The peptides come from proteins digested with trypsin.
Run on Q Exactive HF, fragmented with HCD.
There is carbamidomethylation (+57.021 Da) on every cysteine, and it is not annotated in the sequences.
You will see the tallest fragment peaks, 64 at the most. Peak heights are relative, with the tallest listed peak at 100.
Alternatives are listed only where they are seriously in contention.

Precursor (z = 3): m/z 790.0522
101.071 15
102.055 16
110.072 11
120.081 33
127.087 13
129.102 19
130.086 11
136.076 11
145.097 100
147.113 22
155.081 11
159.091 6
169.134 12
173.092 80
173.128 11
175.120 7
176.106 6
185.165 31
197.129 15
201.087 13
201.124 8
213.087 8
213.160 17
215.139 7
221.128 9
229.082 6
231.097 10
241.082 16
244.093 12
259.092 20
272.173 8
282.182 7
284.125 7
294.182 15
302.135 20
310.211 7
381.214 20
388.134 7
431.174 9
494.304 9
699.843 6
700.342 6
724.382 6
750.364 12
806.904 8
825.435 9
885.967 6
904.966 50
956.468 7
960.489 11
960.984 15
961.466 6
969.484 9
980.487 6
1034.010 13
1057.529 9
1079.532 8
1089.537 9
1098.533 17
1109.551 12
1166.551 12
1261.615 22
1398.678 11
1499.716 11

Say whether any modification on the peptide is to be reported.
No modification to report.

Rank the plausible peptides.
TAEEEPVITHGFTMTTEISFK
Certainty: 99%

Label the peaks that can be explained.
{"y1 +K": 147.11, "y2 +F": 294.18, "y3 +S": 381.21, "y4 +I": 494.30, "y6 +TE": 724.38, "y7 +T": 825.44, "y8 +M": 956.47, "y9 +T": 1057.53, "y11 +GF": 1261.62, "y12 +H": 1398.68, "y12++": 699.84, "y13 +T": 1499.72, "y13++": 750.36, "y14++ +I": 806.90, "y16++ +PV": 904.97, "y17++ +E": 969.48, "y18++ +E": 1034.01, "y19++ +E": 1098.53, "b2 +TA": 173.09, "b3 +E": 302.14, "b4 +E": 431.17, "y1-H2O": 129.10, "y1-NH3": 130.09, "y17-H2O++": 960.49, "y17-NH3++": 960.98, "b2-H2O": 155.08, "b3-H2O": 284.13, "a2": 145.10, "internal PV-CO": 169.13, "internal IS-CO": 173.13, "internal VI-CO": 185.17, "internal PV": 197.13, "internal AE": 201.09, "internal IS": 201.12, "internal TE-H2O": 213.09, "internal VI": 213.16, "internal IT": 215.14, "internal TE": 231.10, "internal EE-H2O": 241.08, "internal EE": 259.09, "internal PVI": 310.21, "internal EEE": 388.13, "E immonium": 102.06, "H immonium": 110.07, "F immonium": 120.08, "y12++ M+1": 700.34}

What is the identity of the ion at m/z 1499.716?
That peak, m/z 1499.716, is y13: the last 13 residues (THGFTMTTEISFK), charge 1+.

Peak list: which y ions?
y1, y2, y3, y4, y6, y7, y8, y9, y11, y12, y13, y14, y16, y17, y18 and y19.

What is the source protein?
1-phosphatidylinositol 4,5-bisphosphate phosphodiesterase beta-1 (PLCB1, Q9NQ66), residues 369 to 389.